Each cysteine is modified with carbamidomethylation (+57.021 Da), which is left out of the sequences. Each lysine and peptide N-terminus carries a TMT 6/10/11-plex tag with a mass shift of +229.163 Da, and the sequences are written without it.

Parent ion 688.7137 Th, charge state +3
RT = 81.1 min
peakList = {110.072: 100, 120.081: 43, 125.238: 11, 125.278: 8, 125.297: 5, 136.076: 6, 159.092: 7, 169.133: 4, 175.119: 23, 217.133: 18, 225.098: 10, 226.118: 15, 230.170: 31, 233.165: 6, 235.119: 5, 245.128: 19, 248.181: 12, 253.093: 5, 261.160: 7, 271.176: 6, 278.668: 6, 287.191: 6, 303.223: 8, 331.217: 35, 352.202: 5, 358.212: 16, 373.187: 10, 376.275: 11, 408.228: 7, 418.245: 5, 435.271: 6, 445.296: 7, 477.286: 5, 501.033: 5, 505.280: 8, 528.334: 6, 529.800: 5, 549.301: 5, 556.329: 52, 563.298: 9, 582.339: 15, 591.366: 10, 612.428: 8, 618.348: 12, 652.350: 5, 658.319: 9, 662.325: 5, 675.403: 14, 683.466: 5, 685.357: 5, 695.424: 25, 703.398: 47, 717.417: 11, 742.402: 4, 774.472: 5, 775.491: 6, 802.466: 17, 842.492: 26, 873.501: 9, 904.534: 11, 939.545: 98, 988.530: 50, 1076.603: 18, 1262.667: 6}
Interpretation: TPQFVADHPFLFFIR
Estimated confidence: high, 99%
PTMs: only the fixed ones
Share of listed intensity explained: 81%
Source protein: Leukocyte elastase inhibitor (LOC115536984, A0A8C5B3K5)
Protein positions: 354-368
Taxon: Gadus morhua
Observed mass: 2063.119 Da
Residues whose order the peaks leave open: P2-Q3, F13-I14
What each peak is: 175.119 y1, 435.271 y3, 582.339 y4, 695.424 y5, 842.492 y6, 939.545 y7, 1076.603 y8, 1262.667 y10, 331.217 b1, 556.329 b3, 703.398 b4, 802.466 b5, 873.501 b6, 988.530 b7, 563.298 b8^2, 685.357 b10^2, 271.176 y2-NH3, 418.245 y3-NH3, 303.223 a1, 528.334 a3, 675.403 a4, 774.472 a5, 217.133 internal PF-CO, 225.098 internal DH-CO, 226.118 internal PQ, 233.165 internal FL-CO, 235.119 internal HP, 245.128 internal PF, 253.093 internal DH, 261.160 internal FL, 358.212 internal PFL, 373.187 internal PQF, 408.228 internal FLF, 505.280 internal PFLF, 652.350 internal PFLFF, 658.319 internal PQFVAD, 110.072 immonium H, 120.081 immonium F, 230.170 whole tag

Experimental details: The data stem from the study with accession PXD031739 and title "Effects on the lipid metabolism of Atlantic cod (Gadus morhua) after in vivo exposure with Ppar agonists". The sample originates from Gadus morhua. Recorded for this sample: material: liver. Proteins were proteolysed with trypsin. Note that the data were acquired on Q Exactive with HCD fragmentation.